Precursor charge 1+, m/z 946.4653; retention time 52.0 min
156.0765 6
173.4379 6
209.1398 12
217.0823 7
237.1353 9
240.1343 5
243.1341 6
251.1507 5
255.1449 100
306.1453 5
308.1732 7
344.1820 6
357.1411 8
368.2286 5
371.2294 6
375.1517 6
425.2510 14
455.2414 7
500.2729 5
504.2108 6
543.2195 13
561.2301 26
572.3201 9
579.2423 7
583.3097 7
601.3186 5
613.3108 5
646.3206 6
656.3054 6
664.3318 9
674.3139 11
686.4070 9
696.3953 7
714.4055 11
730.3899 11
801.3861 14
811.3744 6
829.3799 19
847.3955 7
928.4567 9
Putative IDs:
  SEGTFGIHV	99%
Modified residues: none; Chemical formula: C42H63N11O14; Theoretical neutral mass: 945.4556 Da; Explained intensity: 68%; Cleavages seen: 6 of 8; Protein match: Mitochondrial antiviral-signaling protein (MAVS, Q7Z434); Protein's organism: Homo sapiens; Observed mass: 945.458 Da; Residues whose order the peaks leave open: S1-E2, G3-T4
What each peak is:
ion	m/z
b2	217.0823
y2-18	237.1353
internal IH	251.1507
y2	255.1449
internal GTF	306.1453
internal GIH	308.1732
b4-18	357.1411
y3	368.2286
b4	375.1517
y4	425.2510
internal FGIH	455.2414
b5-18	504.2108
b6-18	561.2301
y5	572.3201
b6	579.2423
b7-18	674.3139
y7	730.3899
a8	801.3861
b8-18	811.3744
b8	829.3799
prec-18	928.4567

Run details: The sample material stems from Homo sapiens. Protease digestion: not performed. Analysis was carried out on Orbitrap Fusion.